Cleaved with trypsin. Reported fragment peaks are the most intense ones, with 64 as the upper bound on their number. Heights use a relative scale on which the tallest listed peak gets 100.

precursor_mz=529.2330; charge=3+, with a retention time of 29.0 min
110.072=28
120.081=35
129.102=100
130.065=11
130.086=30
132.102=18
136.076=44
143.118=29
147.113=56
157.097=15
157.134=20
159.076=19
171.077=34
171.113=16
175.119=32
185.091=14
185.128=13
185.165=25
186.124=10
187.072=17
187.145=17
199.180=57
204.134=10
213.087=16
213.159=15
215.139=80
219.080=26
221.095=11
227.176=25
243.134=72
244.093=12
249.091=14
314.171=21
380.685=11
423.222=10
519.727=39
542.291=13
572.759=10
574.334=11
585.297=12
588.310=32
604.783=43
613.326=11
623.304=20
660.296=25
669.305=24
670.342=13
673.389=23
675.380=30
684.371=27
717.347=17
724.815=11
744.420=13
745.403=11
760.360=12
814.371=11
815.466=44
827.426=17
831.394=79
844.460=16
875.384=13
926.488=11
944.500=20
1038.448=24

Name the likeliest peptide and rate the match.
M(+15.99)TEGIYDHAEFEK - secure

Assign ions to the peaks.
129.102  y1-18
147.113  y1
136.076  Y immonium
604.783  y10^2+
519.727  y8^2+
120.081  F immonium
130.086  y1-17
110.072  H immonium
660.296  y11-18^2+
1038.448  y8
669.305  y11^2+
623.304  y5
185.091  b2-64
249.091  b2
875.384  y7
760.360  y6
221.095  a2
380.685  y6^2+
423.222  y3